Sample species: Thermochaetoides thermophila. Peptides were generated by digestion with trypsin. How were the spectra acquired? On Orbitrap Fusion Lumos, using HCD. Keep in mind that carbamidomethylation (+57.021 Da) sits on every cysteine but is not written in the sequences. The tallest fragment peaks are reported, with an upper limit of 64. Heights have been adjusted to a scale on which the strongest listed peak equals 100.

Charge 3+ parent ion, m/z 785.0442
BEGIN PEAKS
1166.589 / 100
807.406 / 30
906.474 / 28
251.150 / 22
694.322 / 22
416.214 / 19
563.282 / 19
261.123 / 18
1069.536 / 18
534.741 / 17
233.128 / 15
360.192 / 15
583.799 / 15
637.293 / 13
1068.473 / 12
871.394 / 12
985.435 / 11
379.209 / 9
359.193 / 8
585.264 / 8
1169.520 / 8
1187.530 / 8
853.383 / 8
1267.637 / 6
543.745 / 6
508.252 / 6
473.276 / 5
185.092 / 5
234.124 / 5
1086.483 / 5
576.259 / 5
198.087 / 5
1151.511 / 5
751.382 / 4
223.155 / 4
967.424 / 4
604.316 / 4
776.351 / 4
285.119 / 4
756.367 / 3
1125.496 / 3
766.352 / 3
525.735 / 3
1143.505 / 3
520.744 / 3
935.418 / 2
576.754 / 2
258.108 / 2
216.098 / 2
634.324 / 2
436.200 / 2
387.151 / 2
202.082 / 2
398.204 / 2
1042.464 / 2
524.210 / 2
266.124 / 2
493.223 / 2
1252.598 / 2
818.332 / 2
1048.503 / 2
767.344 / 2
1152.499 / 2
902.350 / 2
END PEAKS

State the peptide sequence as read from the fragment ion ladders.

From precursor m/z 785.0442 and charge 3+, the neutral mass comes to 2352.111 Da.

Series: y; read from: C-terminus; start: water plus a proton (19.018):
y? 359.193: +340.175 = an open gap
y? 416.214: +57.021 = G
y? 563.282: +147.068 = F
y? 694.322: +131.040 = M
y? 807.406: +113.084 = L/I
y? 906.474: +99.068 = V
y? 1069.536: +163.062 = Y
y? 1166.589: +97.053 = P
y? 1267.637: +101.048 = T
Final y -> MH+: 1085.48 = an open gap

b-ion series, N-terminus onward, starting at 1.007 (a proton):
b2 251.150: +250.143 = tentatively H + L/I, order unknown
b3 379.209: +128.059 = Q
b4 508.252: +129.043 = E
b5 637.293: +129.041 = E
b7 871.394: +234.101 = tentatively A + Y, or F + S, or H + P, order unknown
b8 985.435: +114.041 = N
b9 1086.483: +101.048 = T
b10 1187.530: +101.047 = T

Result: [gap 250.143]QEE[gap 234.101]NTTPYVLMFG[gap 340.175], incomplete where a mass is shown. Mass does not tell L from I, so L stands for either.

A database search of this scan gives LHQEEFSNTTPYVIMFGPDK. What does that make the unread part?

250.143 Da is LH, whose residues add up to 250.143.
234.101 Da is FS, whose residues add up to 234.100.
340.175 Da is PDK, whose residues add up to 340.175.
The peptide's calculated mass is 2352.110 Da.

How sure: 0.99
Peak assignments:
- 359.19: y3 +PDK
- 416.21: y4 +G
- 563.28: y5 +F
- 694.32: y6 +M
- 807.41: y7 +I
- 906.47: y8 +V
- 1069.54: y9 +Y
- 1166.59: y10 +P
- 583.80: y10^2
- 1267.64: y11 +T
- 634.32: y11^2
- 251.15: b2 +LH
- 379.21: b3 +Q
- 508.25: b4 +E
- 637.29: b5 +E
- 871.39: b7 +FS
- 436.20: b7^2
- 985.44: b8 +N
- 493.22: b8^2
- 1086.48: b9 +T
- 543.75: b9^2
- 1187.53: b10 +T
- 398.20: y4-H2O
- 766.35: b6-H2O
- 853.38: b7-H2O
- 967.42: b8-H2O
- 1068.47: b9-H2O
- 534.74: b9-H2O^2
- 1169.52: b10-H2O
- 585.26: b10-H2O^2
- 223.16: a2
- 198.09: int NT-H2O
- 202.08: int SN
- 216.10: int NT
- 233.13: int PY-CO
- 258.11: int QE
- 261.12: int PY
- 266.12: int HQ
- 360.19: int PYV
- 387.15: int QEE
- 473.28: int PYVI
- 524.21: int HQEE
- 604.32: int PYVIM
- 751.38: int PYVIMF